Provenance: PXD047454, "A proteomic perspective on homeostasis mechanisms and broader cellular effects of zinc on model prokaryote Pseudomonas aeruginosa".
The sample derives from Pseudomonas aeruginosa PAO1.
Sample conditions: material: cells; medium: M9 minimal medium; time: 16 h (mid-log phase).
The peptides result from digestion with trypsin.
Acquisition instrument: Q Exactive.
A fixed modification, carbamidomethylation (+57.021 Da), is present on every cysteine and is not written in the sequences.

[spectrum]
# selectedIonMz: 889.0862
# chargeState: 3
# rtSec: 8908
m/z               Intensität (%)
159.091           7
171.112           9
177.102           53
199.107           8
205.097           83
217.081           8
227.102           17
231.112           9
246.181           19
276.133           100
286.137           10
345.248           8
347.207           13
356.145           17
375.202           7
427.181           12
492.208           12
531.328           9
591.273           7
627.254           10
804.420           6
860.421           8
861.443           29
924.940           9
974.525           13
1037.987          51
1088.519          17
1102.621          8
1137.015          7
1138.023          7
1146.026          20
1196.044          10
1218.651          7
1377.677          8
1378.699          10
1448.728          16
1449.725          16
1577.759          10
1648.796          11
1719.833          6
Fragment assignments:
ion	m/z
y2 +VK	246.181
y3 +V	345.248
y4 +W	531.328
y7 +GSE	804.420
y8 +G	861.443
y9 +I	974.525
y10 +K	1102.621
y12 +CD	1377.677
y13 +A	1448.728
y14 +E	1577.759
y15 +A	1648.796
y16 +A	1719.833
y16^2	860.421
y17^2 +E	924.940
y19^2 +PE	1037.987
y20^2 +T	1088.519
y21^2 +D	1146.026
b2 +GF	205.097
b3 +A	276.133
b4 +V	375.202
b6 +DT	591.273
y21-18^2	1137.015
a2	177.102
a4	347.207
int. AV	171.112
int. TP	199.107
int. DT	217.081
int. PE	227.102
int. AVD	286.137
int. PEE	356.145
int. PEEA	427.181
W immonium	159.091
y13 isotope	1449.725
Ranked matches:
#1 GFAVDTPEEAAEACDKIGGSEWVVK: 99%
Precursor error: -0.4 ppm | Explained intensity: 90% | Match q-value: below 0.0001 | Source protein: Succinate--CoA ligase [ADP-forming] subunit beta (sucC, P53593) | Measured neutral mass: 2664.237 Da | Residues the ladder does not order: G1-F2, P7-E8, C14-D15, G19-E21, V24-K25